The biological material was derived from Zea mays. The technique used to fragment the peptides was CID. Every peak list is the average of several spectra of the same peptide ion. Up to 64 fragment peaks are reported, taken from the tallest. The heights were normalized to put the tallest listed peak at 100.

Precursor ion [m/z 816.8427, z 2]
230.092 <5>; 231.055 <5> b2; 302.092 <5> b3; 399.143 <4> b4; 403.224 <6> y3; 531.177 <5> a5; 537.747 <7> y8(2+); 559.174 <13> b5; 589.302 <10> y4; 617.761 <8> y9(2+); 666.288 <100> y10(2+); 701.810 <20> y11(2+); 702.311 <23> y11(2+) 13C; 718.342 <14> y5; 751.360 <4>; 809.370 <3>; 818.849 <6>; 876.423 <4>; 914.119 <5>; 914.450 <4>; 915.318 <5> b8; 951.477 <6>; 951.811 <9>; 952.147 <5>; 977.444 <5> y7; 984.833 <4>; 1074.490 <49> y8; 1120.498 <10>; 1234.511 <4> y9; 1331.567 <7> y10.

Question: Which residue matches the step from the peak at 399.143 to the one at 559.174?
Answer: Observed difference: 160.031. Matching residue: cysteine (C) with carbamidomethylation. Residue mass: 160.031.

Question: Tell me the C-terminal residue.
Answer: Arginine [R].

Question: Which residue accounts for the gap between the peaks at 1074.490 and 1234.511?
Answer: The peaks are 160.021 apart, matching cysteine (C) with carbamidomethylation with residue mass 160.031.

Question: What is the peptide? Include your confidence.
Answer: DDAPC(+57.02)PC(+57.02)VEWLDR, very strong

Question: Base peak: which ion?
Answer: m/z 666.288 = y10(2+); the last 10 residues (PCPCVEWLDR), charge 2+.

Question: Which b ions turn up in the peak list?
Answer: b2, b3, b4, b5 and b8.